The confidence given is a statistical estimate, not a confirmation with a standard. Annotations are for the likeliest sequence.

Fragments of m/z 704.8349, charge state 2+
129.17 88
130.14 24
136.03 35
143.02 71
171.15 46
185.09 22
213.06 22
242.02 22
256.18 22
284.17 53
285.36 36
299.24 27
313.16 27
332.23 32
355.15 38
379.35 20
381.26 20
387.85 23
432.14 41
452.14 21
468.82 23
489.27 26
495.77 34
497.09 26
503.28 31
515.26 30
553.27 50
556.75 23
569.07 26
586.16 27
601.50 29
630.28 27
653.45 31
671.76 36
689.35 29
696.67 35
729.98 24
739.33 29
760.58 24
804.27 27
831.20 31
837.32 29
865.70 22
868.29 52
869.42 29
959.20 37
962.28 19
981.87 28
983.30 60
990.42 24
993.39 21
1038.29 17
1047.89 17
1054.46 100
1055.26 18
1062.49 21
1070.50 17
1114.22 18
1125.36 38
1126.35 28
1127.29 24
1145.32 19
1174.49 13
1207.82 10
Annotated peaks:
ion	m/z
y1-H2O	129.17
a2	143.02
b2	171.15
a3	256.18
b3	284.17
b4	355.15
y5	553.27
y7	739.33
y8	868.29
y8 iso1	869.42
y9	983.30
y10	1054.46
y11	1125.36
y11 iso1	1126.35
Interpretation: GILAADESVGSM[+15.9949]DK
Assignment confidence: near certain, 99%
Precursor mass error: +0.1 ppm; Intensity explained: 36%; Bonds covered: 7 of 13; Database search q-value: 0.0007; Stretches of unproven order: G1-I2, S8-V9, G10-K14

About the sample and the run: The material is from Xenopus laevis. Enzyme used for proteolysis: trypsin. Which instrument and fragmentation? Orbitrap Fusion and HCD. MS2 resolution: low (0.5 m/z tolerance).